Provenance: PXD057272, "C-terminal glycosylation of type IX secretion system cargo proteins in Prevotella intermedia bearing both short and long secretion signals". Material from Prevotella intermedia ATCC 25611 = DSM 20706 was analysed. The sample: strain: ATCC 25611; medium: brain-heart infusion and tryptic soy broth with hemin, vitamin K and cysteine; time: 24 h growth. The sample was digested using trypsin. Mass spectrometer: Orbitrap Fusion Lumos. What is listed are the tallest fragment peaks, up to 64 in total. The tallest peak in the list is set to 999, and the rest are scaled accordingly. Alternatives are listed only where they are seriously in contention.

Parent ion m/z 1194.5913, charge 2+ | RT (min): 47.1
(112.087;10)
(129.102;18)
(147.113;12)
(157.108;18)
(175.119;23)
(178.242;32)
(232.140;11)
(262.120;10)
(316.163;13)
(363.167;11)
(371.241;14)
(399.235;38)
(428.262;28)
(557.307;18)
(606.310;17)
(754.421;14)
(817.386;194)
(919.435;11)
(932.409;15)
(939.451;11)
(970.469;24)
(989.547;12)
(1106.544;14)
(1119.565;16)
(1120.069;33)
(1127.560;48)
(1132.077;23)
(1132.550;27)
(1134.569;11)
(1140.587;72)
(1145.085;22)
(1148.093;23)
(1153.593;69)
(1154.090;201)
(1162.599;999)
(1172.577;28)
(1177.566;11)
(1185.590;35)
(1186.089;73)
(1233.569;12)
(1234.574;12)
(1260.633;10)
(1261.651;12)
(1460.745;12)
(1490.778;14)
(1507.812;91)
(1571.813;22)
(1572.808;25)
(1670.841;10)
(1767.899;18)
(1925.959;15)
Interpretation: RLEGTPQM(+15.99)LITSLDFSSYTGR (90%)
Mods: oxidation on M8
Chemical formula: C103H166N28O35S
Error: -4.6 ppm
Matched intensity: 66%
Bonds covered: 7 of 20
Order not fixed by the main ion series: R1-E3, G4-T5, P6-I10, T11-L13, F15-T19
Peak assignments:
112.087 immonium R-NH3
157.108 y(1)-H2O
175.119 y(1)
232.140 y(2)
316.163 y(3)-NH3
371.241 a(3)
399.235 b(3)
557.307 b(5)
817.386 y(7)
932.409 y(8)
1162.599 p-CH4SO++
1185.590 p-H2O++
1186.089 p-NH3++
1233.569 y(11)
1234.574 y(11) iso1
1507.812 b(14)-CH4SO
1571.813 b(14)
1572.808 b(14) iso1
1670.841 y(15)-CH4SO
1767.899 y(16)-CH4SO
1925.959 y(18)-CH4SO